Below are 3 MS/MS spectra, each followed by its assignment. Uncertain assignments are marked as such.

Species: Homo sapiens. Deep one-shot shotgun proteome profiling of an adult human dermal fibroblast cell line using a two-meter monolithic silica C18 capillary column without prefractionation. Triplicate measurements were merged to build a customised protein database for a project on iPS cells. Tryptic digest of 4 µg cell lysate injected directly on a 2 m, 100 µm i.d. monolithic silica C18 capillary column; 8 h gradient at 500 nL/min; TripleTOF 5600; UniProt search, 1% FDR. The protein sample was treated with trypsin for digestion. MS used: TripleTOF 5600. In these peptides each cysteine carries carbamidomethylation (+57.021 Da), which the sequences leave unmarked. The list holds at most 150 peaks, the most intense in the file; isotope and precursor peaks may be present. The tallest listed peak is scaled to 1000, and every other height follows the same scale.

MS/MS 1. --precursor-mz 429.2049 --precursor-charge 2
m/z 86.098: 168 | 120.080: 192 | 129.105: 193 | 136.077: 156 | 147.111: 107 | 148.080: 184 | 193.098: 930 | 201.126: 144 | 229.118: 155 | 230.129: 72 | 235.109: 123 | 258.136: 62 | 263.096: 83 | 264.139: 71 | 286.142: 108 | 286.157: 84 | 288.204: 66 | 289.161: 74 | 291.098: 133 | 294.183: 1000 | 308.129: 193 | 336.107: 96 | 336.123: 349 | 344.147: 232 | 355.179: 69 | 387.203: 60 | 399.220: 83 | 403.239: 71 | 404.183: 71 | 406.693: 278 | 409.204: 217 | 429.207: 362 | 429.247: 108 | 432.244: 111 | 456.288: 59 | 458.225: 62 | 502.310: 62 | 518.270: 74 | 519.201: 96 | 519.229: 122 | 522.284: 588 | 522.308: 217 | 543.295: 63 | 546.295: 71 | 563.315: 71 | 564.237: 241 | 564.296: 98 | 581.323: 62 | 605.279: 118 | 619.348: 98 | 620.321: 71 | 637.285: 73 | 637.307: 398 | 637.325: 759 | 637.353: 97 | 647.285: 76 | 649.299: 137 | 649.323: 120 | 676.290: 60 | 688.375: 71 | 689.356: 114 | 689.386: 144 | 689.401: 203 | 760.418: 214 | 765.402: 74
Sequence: DLYGDFK
Assignment confidence: very low
Alternatives: none close
Annotated peaks: 86.098 Imm-L/I, 120.080 Imm-F, 136.077 Imm-Y, 147.111 y1, 201.126 a2, 229.118 b2, 294.183 y2, 409.204 y3, 429.207 precursor^2, 564.237 b5

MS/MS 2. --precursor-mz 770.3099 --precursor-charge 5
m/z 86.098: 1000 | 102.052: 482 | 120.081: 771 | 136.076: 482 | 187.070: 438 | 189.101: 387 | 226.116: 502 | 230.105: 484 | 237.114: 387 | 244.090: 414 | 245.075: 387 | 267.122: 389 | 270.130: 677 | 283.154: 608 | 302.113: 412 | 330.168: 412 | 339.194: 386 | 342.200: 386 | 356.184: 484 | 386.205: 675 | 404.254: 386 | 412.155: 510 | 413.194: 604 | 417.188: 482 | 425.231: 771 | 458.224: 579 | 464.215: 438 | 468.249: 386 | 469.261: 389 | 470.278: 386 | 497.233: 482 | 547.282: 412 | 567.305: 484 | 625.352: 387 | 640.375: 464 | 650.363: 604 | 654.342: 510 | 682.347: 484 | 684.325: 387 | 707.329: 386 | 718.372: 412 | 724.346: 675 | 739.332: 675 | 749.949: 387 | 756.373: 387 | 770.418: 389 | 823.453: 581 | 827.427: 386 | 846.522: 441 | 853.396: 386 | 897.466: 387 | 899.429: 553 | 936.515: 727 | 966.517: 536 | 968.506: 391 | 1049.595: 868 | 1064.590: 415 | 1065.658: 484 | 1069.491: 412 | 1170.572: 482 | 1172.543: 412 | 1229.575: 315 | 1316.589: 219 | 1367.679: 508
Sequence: unidentified

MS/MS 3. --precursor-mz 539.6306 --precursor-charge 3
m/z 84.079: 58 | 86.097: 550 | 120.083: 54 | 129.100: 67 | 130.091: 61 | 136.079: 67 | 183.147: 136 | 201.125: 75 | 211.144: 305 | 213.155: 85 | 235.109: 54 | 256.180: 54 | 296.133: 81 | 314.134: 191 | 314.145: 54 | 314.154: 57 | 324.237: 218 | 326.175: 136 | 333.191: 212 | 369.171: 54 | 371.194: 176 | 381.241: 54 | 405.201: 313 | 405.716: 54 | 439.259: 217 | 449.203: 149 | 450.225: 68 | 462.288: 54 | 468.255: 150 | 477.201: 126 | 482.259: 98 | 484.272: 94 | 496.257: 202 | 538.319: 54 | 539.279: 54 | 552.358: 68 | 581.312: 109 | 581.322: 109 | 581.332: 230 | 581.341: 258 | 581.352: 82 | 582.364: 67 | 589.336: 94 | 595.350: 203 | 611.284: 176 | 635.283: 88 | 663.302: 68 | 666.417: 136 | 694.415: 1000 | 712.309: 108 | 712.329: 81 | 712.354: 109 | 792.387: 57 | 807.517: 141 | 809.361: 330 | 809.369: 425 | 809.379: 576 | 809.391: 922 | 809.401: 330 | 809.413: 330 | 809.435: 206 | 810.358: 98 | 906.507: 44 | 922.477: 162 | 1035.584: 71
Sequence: unknown